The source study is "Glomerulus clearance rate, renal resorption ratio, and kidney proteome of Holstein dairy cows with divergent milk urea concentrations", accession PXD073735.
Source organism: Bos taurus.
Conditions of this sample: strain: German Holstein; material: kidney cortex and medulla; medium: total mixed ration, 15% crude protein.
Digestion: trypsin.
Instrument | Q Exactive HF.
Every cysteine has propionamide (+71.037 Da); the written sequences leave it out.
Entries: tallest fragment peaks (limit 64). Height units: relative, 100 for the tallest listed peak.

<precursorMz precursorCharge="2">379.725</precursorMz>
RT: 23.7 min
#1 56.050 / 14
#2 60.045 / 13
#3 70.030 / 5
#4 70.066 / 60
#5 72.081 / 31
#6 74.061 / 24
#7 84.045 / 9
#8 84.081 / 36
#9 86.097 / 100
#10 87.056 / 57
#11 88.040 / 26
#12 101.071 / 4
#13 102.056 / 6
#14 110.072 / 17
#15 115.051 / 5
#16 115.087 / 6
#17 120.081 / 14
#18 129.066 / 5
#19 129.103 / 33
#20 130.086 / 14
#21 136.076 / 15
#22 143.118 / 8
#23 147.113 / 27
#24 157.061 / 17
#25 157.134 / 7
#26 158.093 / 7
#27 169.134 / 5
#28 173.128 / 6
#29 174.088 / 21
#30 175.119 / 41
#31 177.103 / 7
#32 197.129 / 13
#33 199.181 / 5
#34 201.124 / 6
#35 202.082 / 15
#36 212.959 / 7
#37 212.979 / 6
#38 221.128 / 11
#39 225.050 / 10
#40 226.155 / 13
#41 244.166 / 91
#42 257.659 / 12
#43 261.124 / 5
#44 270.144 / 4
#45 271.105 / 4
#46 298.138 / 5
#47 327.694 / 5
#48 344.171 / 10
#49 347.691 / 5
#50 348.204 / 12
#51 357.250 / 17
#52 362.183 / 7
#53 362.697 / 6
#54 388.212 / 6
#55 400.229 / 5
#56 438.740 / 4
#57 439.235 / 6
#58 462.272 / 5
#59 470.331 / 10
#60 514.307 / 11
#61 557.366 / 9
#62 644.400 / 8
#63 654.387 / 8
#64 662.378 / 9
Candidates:
#1 NSSILPK (98%)
Theoretical neutral mass: 757.4334 Da
Intensity explained: 54%
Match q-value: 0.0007
Residues the ladder does not order: none
Labelled peaks:
imm(S): 60.045
imm(P): 70.066
imm(K-NH3): 84.081
imm(L/I): 86.097
a1: 87.056
y1-H2O: 129.103
y1-NH3: 130.086
y1: 147.113
SI-CO internal: 173.128
a2: 174.088
SI internal: 201.124
b2: 202.082
y2-H2O: 226.155
y2: 244.166
b3-H2O: 271.105
y3: 357.250
y4: 470.331
y5: 557.366
y6: 644.400